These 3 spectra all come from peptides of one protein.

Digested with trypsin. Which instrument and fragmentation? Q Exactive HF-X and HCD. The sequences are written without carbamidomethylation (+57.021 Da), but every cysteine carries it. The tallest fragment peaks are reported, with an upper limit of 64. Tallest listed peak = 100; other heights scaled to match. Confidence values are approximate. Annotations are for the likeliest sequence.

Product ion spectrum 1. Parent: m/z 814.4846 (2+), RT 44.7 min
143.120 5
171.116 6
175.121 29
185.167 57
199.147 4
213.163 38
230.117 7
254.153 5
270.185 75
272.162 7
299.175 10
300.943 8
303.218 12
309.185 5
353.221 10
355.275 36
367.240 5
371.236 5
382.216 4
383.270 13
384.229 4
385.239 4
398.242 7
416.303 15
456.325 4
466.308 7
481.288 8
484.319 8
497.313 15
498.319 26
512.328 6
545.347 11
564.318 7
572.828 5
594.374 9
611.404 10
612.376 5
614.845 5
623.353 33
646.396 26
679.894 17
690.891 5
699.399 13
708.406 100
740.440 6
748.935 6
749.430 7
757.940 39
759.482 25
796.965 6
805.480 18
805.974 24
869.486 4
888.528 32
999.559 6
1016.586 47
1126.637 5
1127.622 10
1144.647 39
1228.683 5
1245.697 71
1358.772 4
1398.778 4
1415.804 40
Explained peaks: 175.121 y1 +R, 303.218 y2 +K, 416.303 y3 +L, 545.347 y4 +E, 646.396 y5 +T, 759.482 y6 +L, 888.528 y7 +E, 1016.586 y8 +Q, 1144.647 y9 +Q, 572.828 y9^2, 1245.697 y10 +T, 623.353 y10^2, 1358.772 y11 +L, 679.894 y11^2, 1415.804 y12 +G, 708.406 y12^2, 757.940 y13^2 +V, 213.163 b2 +IV, 270.185 b3 +G, 383.270 b4 +L, 484.319 b5 +T, 612.376 b6 +Q, 740.440 b7 +Q, 869.486 b8 +E, 999.559 y8-NH3, 1126.637 y9-H2O, 1127.622 y9-NH3, 564.318 y9-NH3^2, 614.845 y10-NH3^2, 1398.778 y12-NH3, 699.399 y12-H2O^2, 748.935 y13-H2O^2, 749.430 y13-NH3^2, 466.308 b5-H2O, 594.374 b6-H2O, 185.167 a2, 355.275 a4, 456.325 a5, 805.480 p-H2O^2, 805.974 p-NH3^2, 143.120 internal GL-CO, 171.116 internal GL, 230.117 internal TQ, 254.153 internal GLT-H2O, 272.162 internal GLT, 353.221 internal ELK-H2O, 371.236 internal ELK
Leading candidate: IVGLTQQELTELKR
How sure: very high, 99%

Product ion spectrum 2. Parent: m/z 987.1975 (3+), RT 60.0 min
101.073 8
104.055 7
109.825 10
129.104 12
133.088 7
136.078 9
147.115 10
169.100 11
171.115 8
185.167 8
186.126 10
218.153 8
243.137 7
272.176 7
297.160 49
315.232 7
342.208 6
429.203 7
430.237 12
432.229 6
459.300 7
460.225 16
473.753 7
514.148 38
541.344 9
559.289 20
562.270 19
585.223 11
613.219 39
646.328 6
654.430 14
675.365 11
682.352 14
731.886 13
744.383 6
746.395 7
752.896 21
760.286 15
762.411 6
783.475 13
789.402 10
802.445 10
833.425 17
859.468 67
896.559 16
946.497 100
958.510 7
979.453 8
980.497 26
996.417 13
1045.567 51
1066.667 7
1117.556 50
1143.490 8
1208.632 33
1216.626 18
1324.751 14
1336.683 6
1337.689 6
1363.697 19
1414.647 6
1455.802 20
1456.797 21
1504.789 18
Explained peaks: 147.115 y1 +K, 218.153 y2 +A, 459.300 y4 +QL, 762.411 y7 +SSE, 859.468 y8 +P, 430.237 y8^2, 946.497 y9 +S, 473.753 y9^2, 1045.567 y10 +V, 1208.632 y11 +Y, 1336.683 y12 +Q, 1504.789 y14 +PA, 752.896 y14^2, 541.344 b5, 654.430 b6 +L, 783.475 b7 +E, 896.559 b8 +I, 1066.667 b10 +GL, 1324.751 b12 +EE, 1455.802 b13 +M, 129.104 y1-H2O, 744.383 y14-NH3^2, 297.160 b3-H2O, 169.100 internal PA, 171.115 internal IG, 243.137 internal LE, 342.208 internal DLL, 429.203 internal GLEE, 460.225 internal PAQY, 646.328 internal PAQYVS, 101.073 imm. Q, 104.055 imm. M, 136.078 imm. Y, 1337.689 y12 13C, 1456.797 b13 13C
Leading candidate: AKDLLLEIGLEEMPAQYVSPSSEQLAK
How sure: very high, 99%

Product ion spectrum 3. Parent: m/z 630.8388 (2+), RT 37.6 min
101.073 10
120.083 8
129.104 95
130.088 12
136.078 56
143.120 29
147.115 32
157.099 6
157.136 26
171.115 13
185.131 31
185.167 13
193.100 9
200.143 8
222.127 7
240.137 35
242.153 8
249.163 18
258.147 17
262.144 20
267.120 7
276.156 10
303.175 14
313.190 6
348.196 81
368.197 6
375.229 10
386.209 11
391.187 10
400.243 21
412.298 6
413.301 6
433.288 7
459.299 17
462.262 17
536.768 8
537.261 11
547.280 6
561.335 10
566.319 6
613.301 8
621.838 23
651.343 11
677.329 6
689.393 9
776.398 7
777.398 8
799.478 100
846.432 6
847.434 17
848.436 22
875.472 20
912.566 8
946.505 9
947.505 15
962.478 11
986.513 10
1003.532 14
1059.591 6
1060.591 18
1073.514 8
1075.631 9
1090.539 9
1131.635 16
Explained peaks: 147.115 y1 +K, 262.144 y2 +D, 375.229 y3 +L, 462.262 y4 +S, 561.335 y5 +V, 689.393 y6 +Q, 875.472 y7 +W, 1003.532 y8 +Q, 1131.635 y9 +K, 566.319 y9^2, 258.147 b2 +EK, 386.209 b3 +Q, 129.104 y1-H2O, 130.088 y1-NH3, 986.513 y8-NH3, 240.137 b2-H2O, 368.197 b3-H2O, 621.838 p-H2O^2, 101.073 imm. Q
Leading candidate: EKQWQVSLDK
How sure: very high, 99%

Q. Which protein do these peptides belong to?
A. Glycine--tRNA ligase beta subunit (glyS, A0AAW8RCC2, Carnobacterium divergens).

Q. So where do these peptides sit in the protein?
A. AKDLLLEIGLEEMPAQYVSPSSEQLAK (2-28), EKQWQVSLDK (232-241), IVGLTQQELTELKR (374-387).

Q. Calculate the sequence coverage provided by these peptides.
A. Coverage: 51 of 694 residues, 7%.